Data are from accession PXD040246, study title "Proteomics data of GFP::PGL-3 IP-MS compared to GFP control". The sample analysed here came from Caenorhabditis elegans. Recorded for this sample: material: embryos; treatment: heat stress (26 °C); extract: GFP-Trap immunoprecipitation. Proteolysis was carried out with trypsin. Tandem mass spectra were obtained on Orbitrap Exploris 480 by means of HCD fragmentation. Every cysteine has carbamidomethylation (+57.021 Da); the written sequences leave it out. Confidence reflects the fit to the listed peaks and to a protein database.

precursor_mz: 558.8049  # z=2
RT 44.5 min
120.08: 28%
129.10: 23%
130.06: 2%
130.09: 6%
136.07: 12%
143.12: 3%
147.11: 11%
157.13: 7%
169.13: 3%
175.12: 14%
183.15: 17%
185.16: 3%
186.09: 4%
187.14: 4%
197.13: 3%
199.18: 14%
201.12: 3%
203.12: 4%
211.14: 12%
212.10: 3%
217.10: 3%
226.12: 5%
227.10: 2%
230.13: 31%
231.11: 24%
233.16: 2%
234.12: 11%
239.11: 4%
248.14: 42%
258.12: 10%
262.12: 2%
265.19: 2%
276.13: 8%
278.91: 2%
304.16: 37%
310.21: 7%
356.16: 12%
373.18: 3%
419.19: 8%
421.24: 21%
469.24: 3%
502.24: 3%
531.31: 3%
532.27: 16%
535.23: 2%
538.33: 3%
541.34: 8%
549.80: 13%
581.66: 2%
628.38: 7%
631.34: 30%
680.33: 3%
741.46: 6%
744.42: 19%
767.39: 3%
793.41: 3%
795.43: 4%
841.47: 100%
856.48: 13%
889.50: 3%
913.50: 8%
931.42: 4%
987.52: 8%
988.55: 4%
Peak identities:
* 120.08 = F immonium
* 175.12 = y1
* 183.15 = int. PL-28
* 211.14 = int. PL
* 248.14 = a2
* 258.12 = b2-18
* 276.13 = b2
* 304.16 = y2
* 310.21 = int. PLV
* 356.16 = b3-17
* 419.19 = y3
* 421.24 = y7^2
* 469.24 = b4-17
* 532.27 = y4
* 549.80 = precursor-18^2
* 631.34 = y5
* 744.42 = y6
* 795.43 = b7-18
* 841.47 = y7
* 988.55 = y8
Putative peptide: QFPLVIDER (confident)
Elemental formula: C51H81N13O15
Theoretical neutral mass: 1115.5975 Da
Error: -2.0 ppm
Intensity explained: 59%
Bonds covered: 8 of 8
Organism: Caenorhabditis elegans
Measured neutral mass: 1115.595 Da
Stretches of unproven order: none